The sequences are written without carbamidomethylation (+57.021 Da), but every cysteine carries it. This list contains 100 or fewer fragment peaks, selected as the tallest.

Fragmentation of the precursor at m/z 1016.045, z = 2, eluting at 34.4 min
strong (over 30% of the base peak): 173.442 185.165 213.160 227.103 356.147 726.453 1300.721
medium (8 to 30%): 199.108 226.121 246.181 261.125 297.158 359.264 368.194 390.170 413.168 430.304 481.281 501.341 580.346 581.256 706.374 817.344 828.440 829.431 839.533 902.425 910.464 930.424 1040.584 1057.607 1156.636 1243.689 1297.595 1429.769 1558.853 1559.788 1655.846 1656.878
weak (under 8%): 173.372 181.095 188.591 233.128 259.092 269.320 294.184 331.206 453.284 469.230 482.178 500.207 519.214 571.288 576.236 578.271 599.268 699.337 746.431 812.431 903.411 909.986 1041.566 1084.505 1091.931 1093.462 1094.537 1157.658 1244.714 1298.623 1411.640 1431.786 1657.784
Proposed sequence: LVYPEEGSVW(+31.99)LPGAAAIVK 90%
PTMs: dioxidation on W10 | Formula: C95H147N21O28 | Cleavages seen: 12 of 18 | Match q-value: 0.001 | Protein match: ABC transporter, solute-binding protein (HMPREF0397_0709, D5RBX4) | Location: 258-276 | Organism: Fusobacterium nucleatum | Precursor neutral mass: 2030.075 Da | Residues whose order the peaks leave open: L1-V2, P4-E5, S8-V9, P12-A14, V18-K19
Ions assigned:
y8 726.453
b2 213.160
PE internal 227.103
PEE internal 356.147
a2 185.165
y13 1300.721
y10 1057.607
PGAAA internal 368.194
PE-28 internal 199.108
y16 1655.846
y2 246.181
y16(2+) 828.440
y9 839.533
PEEG internal 413.168
y14 1429.769
PGAA internal 297.158
y4 430.304
y10-17 1040.584
YP internal 261.125
y3 359.264
y12 1243.689
PGA internal 226.121
y5 501.341
y14-18(2+) 706.374
PEEGSV internal 599.268
YP-28 internal 233.128
EE internal 259.092

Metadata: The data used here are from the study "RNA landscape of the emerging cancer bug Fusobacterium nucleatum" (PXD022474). The biological source of the sample is Fusobacterium nucleatum subsp. nucleatum ATCC 23726. Recorded for this sample: strain: ATCC 23726. Digestion was done with trypsin. Note that the data were acquired on Orbitrap Fusion with HCD fragmentation.